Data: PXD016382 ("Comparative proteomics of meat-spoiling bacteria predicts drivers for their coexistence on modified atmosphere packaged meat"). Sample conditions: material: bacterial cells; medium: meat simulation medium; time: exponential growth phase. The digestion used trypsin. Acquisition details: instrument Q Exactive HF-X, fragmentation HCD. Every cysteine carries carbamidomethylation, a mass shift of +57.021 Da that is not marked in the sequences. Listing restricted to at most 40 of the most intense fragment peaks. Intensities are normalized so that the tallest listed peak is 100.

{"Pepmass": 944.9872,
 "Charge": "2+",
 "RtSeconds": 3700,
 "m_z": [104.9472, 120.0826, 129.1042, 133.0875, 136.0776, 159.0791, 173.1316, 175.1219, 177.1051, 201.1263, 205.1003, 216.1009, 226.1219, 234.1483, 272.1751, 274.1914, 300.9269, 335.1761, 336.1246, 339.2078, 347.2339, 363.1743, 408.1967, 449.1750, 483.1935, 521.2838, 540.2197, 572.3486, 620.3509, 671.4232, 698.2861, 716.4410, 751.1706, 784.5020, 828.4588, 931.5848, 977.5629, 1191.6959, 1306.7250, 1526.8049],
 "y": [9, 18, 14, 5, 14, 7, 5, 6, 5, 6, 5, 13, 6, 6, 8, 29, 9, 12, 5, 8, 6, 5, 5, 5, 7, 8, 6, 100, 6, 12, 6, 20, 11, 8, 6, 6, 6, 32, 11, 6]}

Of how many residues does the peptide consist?
Its length is 17 residues.

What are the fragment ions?
y2 +SK	234.1483
y3 +L	347.2339
y5 +PQ	572.3486
y6 +V	671.4232
y7 +L	784.5020
y10 +PYF	1191.6959
y11 +D	1306.7250
y13 +GY	1526.8049
b2 +SA	159.0791
b3 +G	216.1009
b4 +F	363.1743
b7 +GYD	698.2861
y1-H2O	129.1042
a4	335.1761
int. LS-CO	173.1316
int. GF-CO	177.1051
int. LS	201.1263
int. GF	205.1003
int. PQ	226.1219
int. GYD	336.1246
int. PQL	339.2078
int. PYF	408.1967
int. FGYD	483.1935
int. PYFL	521.2838
int. PYFLV	620.3509
immonium F	120.0826
immonium Y	136.0776

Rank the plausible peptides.
SAGFGYDPYFLVPQLSK, firm

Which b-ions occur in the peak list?
b2, b3, b4 and b7.